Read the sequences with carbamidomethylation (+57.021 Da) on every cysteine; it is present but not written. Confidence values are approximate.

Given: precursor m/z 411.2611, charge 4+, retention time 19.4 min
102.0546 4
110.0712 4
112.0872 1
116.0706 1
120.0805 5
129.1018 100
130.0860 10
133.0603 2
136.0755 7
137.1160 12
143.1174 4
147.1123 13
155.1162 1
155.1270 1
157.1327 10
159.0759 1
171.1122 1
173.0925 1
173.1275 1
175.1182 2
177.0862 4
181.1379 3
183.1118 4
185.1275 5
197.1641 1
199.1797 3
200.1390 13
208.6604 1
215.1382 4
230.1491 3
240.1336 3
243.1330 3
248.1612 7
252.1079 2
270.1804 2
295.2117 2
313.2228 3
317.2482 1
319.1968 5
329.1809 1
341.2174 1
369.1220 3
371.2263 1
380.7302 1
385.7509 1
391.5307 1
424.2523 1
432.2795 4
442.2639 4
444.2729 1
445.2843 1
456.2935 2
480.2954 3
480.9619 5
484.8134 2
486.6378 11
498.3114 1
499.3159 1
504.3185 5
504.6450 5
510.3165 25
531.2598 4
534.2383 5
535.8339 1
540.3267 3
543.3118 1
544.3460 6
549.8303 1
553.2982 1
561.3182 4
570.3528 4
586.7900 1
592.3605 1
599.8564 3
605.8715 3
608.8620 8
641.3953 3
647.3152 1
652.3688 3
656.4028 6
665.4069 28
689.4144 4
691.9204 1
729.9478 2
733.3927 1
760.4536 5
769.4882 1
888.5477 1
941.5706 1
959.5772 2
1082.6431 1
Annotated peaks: y1-H2O 129.1018 | y12++ 665.4069 | y14+++ 510.3165 | y1 147.1123 | int(AK) 200.1390 | y13+++ 486.6378 | y1-NH3 130.0860 | a2 157.1327 | y11++ 608.8620 | y2 248.1612 | y10++ 544.3460 | y12-H2O++ 656.4028 | y3 319.1968 | y7 760.4536 | b2 185.1275 | int(AKLE) 442.2639 | imm. E 102.0546 | y5 561.3182 | y4 432.2795 | int(LE-CO) 215.1382 | y6 689.4144 | y9++ 480.2954 | int(LE) 243.1330 | b3 313.2228 | y11-H2O++ 599.8564 | y2-H2O 230.1491 | b11++ 605.8715 | y9 959.5772 | b3-H2O 295.2117 | y8 888.5477 | y7++ 380.7302 | y10-NH3++ 535.8339 | int(EKA) 329.1809 | b14+++ 499.3159 | int(AT) 173.0925 | y9-H2O 941.5706 | y5-H2O 543.3118 | int(KLE) 371.2263 | y2-NH3++ 116.0706
Possible peptides:
1) IAKLEKAKAKELATK 0.99
Elemental formula: C74H136N20O21
Matched intensity: 71%
Bond coverage: 14 of 14
From protein: Large ribosomal subunit protein eL8 (RPL7A, P62424)
Position in protein: 250-264
Organism: Homo sapiens

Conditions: Taxon: Homo sapiens. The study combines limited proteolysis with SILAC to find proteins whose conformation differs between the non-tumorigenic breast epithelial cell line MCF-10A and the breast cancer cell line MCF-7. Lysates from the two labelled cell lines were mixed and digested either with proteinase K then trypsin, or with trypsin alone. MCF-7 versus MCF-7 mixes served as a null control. Sample details: material: cell lysate; method: SILAC, Q Exactive; silac pair: MCF-10A vs MCF-7. The sample was digested using trypsin. Fragmentation = HCD.